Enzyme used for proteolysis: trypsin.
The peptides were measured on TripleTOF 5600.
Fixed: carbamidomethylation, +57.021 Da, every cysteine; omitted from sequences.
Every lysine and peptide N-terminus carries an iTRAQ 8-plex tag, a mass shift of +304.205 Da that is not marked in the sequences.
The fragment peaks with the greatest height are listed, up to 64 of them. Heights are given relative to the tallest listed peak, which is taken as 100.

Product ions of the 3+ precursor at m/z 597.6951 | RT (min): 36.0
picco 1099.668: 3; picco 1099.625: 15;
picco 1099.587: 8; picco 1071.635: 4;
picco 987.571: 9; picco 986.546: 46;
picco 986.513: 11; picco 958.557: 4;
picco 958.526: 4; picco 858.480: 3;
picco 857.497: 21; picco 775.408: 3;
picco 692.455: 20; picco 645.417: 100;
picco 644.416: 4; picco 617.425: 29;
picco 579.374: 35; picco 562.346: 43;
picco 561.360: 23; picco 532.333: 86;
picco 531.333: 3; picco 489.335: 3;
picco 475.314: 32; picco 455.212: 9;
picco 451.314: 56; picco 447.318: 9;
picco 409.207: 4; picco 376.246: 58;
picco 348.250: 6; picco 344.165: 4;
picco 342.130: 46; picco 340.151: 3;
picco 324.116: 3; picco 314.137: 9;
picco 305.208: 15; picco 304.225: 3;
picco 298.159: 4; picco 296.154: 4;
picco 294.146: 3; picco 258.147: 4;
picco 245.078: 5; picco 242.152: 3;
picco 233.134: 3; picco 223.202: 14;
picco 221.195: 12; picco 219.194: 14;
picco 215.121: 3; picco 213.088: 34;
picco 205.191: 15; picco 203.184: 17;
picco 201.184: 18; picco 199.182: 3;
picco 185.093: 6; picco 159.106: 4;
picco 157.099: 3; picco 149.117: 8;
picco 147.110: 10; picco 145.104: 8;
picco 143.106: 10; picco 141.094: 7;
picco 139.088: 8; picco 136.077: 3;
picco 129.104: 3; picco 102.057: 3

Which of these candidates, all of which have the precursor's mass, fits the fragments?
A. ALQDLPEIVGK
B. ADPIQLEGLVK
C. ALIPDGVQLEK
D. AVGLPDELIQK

D: AVGLPDELIQK. Tally of matched b and y ions: 3 for A, 2 for B, 3 for C and 10 for D.

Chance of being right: 99%
Peak assignments:
645.417	b4
532.333	b3
376.246	b1
451.314	y1
986.546	b7
562.346	y2-NH3
579.374	y2
475.314	b2
617.425	a4
561.360	y2-H2O
857.497	b6
692.455	y3
1099.625	b8
305.208	whole tag
447.318	a2
455.212	int(LPDE)
348.250	a1